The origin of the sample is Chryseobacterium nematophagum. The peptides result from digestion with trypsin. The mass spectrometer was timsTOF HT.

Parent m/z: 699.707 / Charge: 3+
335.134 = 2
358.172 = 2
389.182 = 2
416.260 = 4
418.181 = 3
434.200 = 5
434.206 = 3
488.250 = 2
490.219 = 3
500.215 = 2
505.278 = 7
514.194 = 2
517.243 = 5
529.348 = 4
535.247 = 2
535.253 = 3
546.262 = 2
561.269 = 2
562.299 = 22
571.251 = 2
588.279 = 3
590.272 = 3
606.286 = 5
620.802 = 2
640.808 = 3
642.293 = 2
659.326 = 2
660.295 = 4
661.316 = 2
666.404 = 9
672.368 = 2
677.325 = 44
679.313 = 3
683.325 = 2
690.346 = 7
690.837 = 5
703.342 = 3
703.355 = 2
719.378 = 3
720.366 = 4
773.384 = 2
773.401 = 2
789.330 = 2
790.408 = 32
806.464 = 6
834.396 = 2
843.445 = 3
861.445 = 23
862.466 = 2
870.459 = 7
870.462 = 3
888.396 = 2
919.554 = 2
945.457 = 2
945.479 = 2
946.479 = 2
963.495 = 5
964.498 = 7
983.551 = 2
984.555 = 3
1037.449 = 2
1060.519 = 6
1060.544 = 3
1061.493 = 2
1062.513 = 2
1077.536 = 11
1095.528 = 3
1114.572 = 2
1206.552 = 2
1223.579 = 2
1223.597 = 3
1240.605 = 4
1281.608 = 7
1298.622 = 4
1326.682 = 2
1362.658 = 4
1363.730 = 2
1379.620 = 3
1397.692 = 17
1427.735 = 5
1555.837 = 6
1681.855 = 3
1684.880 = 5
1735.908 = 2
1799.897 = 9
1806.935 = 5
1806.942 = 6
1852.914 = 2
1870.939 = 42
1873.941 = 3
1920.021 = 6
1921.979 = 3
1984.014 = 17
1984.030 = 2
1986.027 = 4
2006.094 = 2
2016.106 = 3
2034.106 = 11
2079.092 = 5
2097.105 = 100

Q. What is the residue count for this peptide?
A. 19 residues.

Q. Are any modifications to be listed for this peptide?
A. Yes, namely oxidation on M13.

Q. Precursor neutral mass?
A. 2096.099 Da, the result of (m/z minus 1.00728) times 3.

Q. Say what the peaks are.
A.
p+ 2097.105
y(17)+ 1870.939
y(18)+ 1984.014
y(6)+ 666.404
y(16)+ 1799.897
y(17)-CH4SO+ 1806.942
y(8)-CH4SO+ 806.464
y(18)-CH4SO+ 1920.021
y(14)+ 1555.837
y(15)+ 1684.880
y(13)+ 1427.735
y(5)+ 529.348
y(4)+ 416.260
b(15)+ 1681.855
y(8)+ 870.462
y(9)+ iso1 984.555
y(12)+ 1326.682
y(9)-CH4SO+ 919.554
y(17)-H2O+ 1852.914
y(9)+ 983.551
y(13)-CH4SO+ 1363.730
y(16)-CH4SO+ 1735.908
b(10)+ 1114.572

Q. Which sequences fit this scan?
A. IIADEKTDEVLGM[Oxidation]HIIGAR
Estimated confidence: confident

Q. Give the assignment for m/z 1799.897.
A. You are looking at y(16)+ at m/z 1799.897, which corresponds to the last 16 residues (DEKTDEVLGMHIIGAR), charge 1+.

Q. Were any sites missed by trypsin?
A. The chain stayed uncut after K6, which makes 1.

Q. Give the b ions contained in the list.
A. b10 and b15.